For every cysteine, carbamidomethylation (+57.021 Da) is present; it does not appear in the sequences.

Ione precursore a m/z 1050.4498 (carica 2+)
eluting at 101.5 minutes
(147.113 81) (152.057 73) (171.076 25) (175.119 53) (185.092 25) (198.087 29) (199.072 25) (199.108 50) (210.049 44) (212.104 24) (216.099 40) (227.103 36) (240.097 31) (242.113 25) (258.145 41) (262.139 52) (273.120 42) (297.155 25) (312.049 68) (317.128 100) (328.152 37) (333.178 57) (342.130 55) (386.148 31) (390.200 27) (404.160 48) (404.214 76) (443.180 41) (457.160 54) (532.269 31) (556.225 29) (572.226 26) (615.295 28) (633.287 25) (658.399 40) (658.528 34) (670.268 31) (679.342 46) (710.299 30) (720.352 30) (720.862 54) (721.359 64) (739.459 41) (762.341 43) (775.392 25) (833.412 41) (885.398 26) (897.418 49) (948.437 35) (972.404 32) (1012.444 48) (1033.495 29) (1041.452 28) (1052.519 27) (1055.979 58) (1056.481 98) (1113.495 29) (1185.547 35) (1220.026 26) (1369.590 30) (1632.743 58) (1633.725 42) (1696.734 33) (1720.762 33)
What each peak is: y1+ +K at 147.113, y2+ +D at 262.139, y3+ +A at 333.178, y4+ +A at 404.214, y5+ +Q at 532.269, y6+ +F at 679.342, y8+ +AM(ox) at 897.418, y9+ +D at 1012.444, y12+ +DEL at 1369.590, y15+ +PTE at 1696.734, b3+ +MGQ at 317.128, b4+ +S at 404.160, y8-CH4SO+ at 833.412, y9-CH4SO+ at 948.437, y15-CH4SO+ at 1632.743, b4-H2O+ at 386.148, precursor-H2O++ at 1041.452, internal GQS at 273.120, internal PTE at 328.152, internal PTED at 443.180
Potential peptides:
1. MGQSPTEDELDAM(ox)FQAADK 0.99
Molecular formula: C86H134N22O35S2
Precursor mass error: +1.3 ppm
Intensity explained: 36%
Bonds covered: 11 of 18
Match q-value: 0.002
Protein: EF-hand domain-containing protein (cal-5, Q18136)
Neutral mass: 2098.885 Da
Order not fixed by the main ion series: M1-Q3, P5-E7, D8-L10, A12-M13

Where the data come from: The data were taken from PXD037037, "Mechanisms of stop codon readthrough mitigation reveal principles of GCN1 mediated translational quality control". Species in the dataset: Caenorhabditis elegans and Homo sapiens. Protease: trypsin. The spectra come from Q Exactive HF, and fragmentation was by HCD.